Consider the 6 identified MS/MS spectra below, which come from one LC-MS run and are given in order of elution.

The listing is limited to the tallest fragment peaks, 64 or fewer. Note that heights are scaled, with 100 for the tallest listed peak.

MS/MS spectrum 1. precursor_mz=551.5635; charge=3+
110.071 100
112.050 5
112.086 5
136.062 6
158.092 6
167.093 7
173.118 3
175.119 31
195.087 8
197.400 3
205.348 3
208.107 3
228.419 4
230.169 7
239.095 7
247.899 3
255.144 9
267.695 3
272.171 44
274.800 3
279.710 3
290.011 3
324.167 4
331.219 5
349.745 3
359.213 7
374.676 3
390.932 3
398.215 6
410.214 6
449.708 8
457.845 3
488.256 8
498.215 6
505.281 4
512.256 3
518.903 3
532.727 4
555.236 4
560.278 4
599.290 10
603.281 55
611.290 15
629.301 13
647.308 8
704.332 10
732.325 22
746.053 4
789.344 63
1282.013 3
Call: (tmt)-EEDEGHS(ph)NSSPR
Estimated confidence: 95%
Annotation:
H immonium	110.071
b5	789.344
b3	603.281
y2	272.171
y1	175.119
b4	732.325
y6-H3PO4	629.301
a4	704.332
y2-NH3	255.144
int GH	195.087
b2	488.256
int GH-CO	167.093
b1	359.213
intact tag	230.169
b7-H3PO4++	498.215
y1-NH3	158.092
a1	331.219
R-NH3 immonium	112.086
b8-H3PO4++	555.236
y5	560.278
parent-H3PO4+++	518.903

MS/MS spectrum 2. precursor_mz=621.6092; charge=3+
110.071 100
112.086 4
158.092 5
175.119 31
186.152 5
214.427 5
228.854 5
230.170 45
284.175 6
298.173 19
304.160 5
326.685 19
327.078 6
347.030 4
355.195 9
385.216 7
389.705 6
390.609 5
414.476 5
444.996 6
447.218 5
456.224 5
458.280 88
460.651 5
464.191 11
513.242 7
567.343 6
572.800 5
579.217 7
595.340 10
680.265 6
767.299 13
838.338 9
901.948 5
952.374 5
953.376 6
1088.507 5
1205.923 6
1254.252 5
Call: (tmt)-K(succ)HGGSDNASTDC(cam)ER
Estimated confidence: 90%
Annotation:
H immonium	110.071
b1	458.280
intact tag	230.170
y1	175.119
b2++	298.173
b3++	326.685
y6	767.299
y3	464.191
b2	595.340
y7	838.338
b4++	355.195
y4	579.217
b7++	513.242
b5-H2O++	389.705
y5	680.265
a2	567.343
b6++	456.224
y2	304.160
b6-H2O++	447.218
y1-NH3	158.092
y8	952.374
R-NH3 immonium	112.086

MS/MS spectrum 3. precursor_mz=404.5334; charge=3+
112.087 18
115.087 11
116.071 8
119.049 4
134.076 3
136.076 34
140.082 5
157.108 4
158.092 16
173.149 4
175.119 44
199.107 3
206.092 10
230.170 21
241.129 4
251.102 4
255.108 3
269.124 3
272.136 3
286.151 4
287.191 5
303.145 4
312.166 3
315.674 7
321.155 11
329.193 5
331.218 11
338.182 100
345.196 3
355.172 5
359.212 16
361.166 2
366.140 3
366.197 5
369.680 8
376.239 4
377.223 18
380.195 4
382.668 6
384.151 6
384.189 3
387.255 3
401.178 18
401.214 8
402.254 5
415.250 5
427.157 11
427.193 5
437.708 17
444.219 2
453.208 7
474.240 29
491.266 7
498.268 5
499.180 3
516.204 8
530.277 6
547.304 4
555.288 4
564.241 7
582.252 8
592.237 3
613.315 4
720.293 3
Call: (tmt)-EN(deam)REDYR
Estimated confidence: 99%
Annotation:
y2	338.182
y1	175.119
Y immonium	136.076
b2	474.240
intact tag	230.170
int N(deam)RE	401.178
R-NH3 immonium	112.087
b5++	437.708
y1-NH3	158.092
b1	359.212
y2-NH3	321.155
a1	331.218
y4	582.252
y5++	369.680
int N(deam)RED	516.204
y3	453.208
b3++	315.674
y4-H2O	564.241
y6++	427.193
y1-H2O	157.108
int RE	286.151
b4++	380.195
b3-NH3	613.315
int N(deam)R	272.136
y5-NH3++	361.166

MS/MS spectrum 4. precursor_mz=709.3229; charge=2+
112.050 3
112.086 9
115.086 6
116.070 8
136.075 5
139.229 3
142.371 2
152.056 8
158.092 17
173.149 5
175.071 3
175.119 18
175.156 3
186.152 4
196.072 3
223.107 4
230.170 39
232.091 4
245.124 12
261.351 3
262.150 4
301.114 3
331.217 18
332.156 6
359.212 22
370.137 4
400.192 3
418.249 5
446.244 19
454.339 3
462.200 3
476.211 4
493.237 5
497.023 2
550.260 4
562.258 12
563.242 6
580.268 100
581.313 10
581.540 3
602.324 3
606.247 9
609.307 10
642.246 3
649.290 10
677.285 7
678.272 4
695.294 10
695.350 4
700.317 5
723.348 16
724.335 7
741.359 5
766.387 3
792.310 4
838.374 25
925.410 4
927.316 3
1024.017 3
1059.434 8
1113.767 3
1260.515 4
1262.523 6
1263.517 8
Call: (tmt)-ESYNN(deam)SGSSSR
Estimated confidence: 99%
Annotation:
y6	580.268
intact tag	230.170
b5	838.374
b1	359.212
b2	446.244
a1	331.217
y1	175.119
y1-NH3	158.092
b4	723.348
y6-H2O	562.258
y2-NH3	245.124
y7	695.294
b3	609.307
a3	581.313
R-NH3 immonium	112.086
y10	1059.434
y7-H2O	677.285
y3-NH3	332.156
y6-NH3	563.242
parent-H2O++	700.317
a2	418.249
y5	493.237
Y immonium	136.075
y2	262.150
b6	925.410
a4	695.350
y7-NH3	678.272
y8-NH3	792.310
y5-NH3	476.211
int SGS	232.091
int SS	175.071

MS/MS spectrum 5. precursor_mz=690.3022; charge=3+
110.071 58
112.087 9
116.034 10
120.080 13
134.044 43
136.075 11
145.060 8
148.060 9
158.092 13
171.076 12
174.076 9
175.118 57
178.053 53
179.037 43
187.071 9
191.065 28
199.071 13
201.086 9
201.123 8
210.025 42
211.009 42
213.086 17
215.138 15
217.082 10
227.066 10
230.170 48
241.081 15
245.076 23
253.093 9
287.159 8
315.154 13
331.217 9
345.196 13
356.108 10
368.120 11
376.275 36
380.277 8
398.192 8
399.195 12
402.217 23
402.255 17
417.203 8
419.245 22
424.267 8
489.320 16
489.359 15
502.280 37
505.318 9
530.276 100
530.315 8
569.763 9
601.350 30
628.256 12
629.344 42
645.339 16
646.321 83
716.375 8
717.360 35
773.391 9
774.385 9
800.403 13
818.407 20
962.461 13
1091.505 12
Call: (tmt)-TAEN(deam)ATSGETLEEN(deam)EAGD
Estimated confidence: 90%
Annotation:
b4	646.321
intact tag	230.170
y1	134.044
b5	717.360
y2	191.065
b6	818.407
b2	402.255
b6-H2O	800.403
b8	962.461
b9	1091.505
y1-H2O	116.034
b1	331.217

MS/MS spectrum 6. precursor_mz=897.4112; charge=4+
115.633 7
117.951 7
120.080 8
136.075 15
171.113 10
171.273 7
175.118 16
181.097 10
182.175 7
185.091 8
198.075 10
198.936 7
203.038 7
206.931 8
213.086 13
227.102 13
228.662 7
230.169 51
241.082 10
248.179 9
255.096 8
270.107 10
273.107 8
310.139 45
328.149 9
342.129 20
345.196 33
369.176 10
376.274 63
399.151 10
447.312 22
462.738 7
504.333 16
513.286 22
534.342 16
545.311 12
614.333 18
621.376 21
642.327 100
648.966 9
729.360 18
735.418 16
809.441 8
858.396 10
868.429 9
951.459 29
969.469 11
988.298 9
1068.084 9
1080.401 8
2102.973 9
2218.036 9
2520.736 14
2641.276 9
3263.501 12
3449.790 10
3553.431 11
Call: (tmt)-DPAEPETVPDGETPEDENPTEEGADNSSAK(tmt) selected as M+1
Estimated confidence: 85%
Annotation:
b4	642.327
y1	376.274
intact tag	230.169
int PET-H2O	310.139
b1	345.196
b7-H2O	951.459
b3	513.286
y2	447.312
y4	621.376
int PED	342.129
a4	614.333
y3	534.342
y5	735.418
b7	969.469
int VPDG	369.176
int PDGE	399.151
int PDG	270.107
int PET	328.149
b6	868.429

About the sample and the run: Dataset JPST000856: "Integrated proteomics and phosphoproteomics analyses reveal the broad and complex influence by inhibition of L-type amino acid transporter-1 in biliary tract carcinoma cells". The biological material was derived from Homo sapiens. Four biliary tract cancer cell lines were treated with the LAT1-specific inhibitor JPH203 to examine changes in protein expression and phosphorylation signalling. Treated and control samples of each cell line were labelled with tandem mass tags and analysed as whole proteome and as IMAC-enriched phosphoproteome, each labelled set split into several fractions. Conditions of this sample: strain: KKU-055; material: biliary tract cancer cells; extract: whole proteome. Peptides were generated by digestion with trypsin. The experiment used Q Exactive as its mass spectrometer.